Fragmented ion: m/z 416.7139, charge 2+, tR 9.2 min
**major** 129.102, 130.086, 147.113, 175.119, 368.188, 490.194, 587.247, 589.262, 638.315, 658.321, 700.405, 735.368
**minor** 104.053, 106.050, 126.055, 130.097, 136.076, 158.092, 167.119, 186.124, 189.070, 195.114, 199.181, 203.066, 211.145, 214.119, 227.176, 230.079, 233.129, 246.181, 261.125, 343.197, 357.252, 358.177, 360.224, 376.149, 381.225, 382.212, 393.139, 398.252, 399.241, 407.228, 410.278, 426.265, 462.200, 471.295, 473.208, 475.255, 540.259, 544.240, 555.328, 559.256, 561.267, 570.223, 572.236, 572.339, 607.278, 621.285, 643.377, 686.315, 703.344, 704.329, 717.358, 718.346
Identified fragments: 129.102 -> y(1)-H2O+; 130.086 -> y(1)-NH3+; 136.076 -> Y immonium; 147.113 -> y(1)+; 167.119 -> a(2)+; 186.124 -> int NV-CO; 195.114 -> b(2)+; 214.119 -> int NV; 230.079 -> int DN; 233.129 -> int PY-CO; 246.181 -> y(2)+; 261.125 -> int PY; 343.197 -> y(3)-NH3+; 358.177 -> b(3)+; 360.224 -> y(3)+; 368.188 -> y(6)++; 376.149 -> int PYD; 393.139 -> int YDN; 473.208 -> b(4)+; 475.255 -> y(4)+; 490.194 -> int PYDN; 559.256 -> a(5)+; 570.223 -> b(5)-NH3+; 587.247 -> b(5)+; 589.262 -> int PYDNV; 621.285 -> y(5)-NH3+; 638.315 -> y(5)+; 658.321 -> a(6)+; 686.315 -> b(6)+; 717.358 -> y(6)-H2O+; 718.346 -> y(6)-NH3+; 735.368 -> y(6)+
Putative peptide: PPYDNVK (firm, 99%)
PTMs: none | Calculated mass: 831.4127 Da | Error: +0.7 ppm | Bonds covered: 6 of 6 | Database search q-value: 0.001 | Measured neutral mass: 831.413 Da | Termini: one end was not made by the enzyme | Residues whose order the peaks leave open: none

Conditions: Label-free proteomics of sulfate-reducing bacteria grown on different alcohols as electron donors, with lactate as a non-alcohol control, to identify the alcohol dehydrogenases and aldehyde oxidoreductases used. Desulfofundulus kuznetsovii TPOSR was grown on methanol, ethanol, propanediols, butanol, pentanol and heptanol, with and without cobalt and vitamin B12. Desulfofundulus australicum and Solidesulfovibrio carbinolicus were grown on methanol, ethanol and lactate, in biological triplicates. Sample conditions: organism: Desulfofundulus kuznetsovii; strain: TPOSR; material: cells; genotype: wild type; treatment: electron donor: lactate (control); dose: 20 mM; time: mid-exponential phase; setting: 55 °C. Proteins were cut into peptides with trypsin. Setup: Orbitrap Exploris 480, HCD.